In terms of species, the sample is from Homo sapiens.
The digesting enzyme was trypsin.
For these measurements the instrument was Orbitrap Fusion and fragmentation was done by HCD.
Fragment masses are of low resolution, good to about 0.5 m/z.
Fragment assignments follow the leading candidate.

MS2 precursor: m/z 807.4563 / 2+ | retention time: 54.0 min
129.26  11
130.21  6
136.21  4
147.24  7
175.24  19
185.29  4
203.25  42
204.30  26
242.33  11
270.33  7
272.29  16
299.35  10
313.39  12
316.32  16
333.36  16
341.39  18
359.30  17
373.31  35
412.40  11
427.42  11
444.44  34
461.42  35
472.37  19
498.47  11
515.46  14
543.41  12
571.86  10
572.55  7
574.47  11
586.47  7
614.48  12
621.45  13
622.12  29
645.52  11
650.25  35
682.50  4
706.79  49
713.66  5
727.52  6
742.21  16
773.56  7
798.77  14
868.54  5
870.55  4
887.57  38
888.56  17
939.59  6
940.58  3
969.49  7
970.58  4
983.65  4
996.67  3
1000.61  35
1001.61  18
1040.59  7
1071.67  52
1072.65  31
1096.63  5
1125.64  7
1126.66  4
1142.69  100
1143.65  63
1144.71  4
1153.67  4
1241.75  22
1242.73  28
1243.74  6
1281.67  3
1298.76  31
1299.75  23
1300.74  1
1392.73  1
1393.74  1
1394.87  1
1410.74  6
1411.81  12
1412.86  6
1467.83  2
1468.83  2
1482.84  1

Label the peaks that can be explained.
y(11) 1142.69
y(11) isotope 1143.65
y(10) 1071.67
y(14)²⁺ 706.79
b(2) 203.25
y(8) 887.57
y(13)²⁺ 650.25
y(4) 461.42
y(9) 1000.61
b(4) 373.31
y(8)²⁺ 444.44
y(13) 1298.76
y(10) isotope 1072.65
y(13) isotope 1299.75
y(12) 1241.75
b(5) 472.37
a(2) 175.24
y(9) isotope 1001.61
y(8) isotope 888.56
y(15)²⁺ 742.21
b(3) 316.32
y(3) 333.36
precursor-H2O²⁺ 798.77
a(6) 515.46
y(12)²⁺ 621.45
y(14) 1411.81
b(7) 614.48
b(6) 543.41
y(5) 574.47
y(6) 645.52
y(1)-H2O 129.26
y(11)²⁺ 571.86
b(10) 969.49
y(1) 147.24
y(7) 773.56
b(11) 1040.59
a(7) 586.47
y(14) isotope 1412.86
b(14) 1410.74
b(8) 727.52
y(8)-NH3 870.55
b(10) isotope 970.58
b(2)-H2O 185.29
y(9)-NH3 983.65
b(12) 1153.67
b(15) 1467.83

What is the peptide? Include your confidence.
MALGVAAINQAIKEGK (very strong, 99%)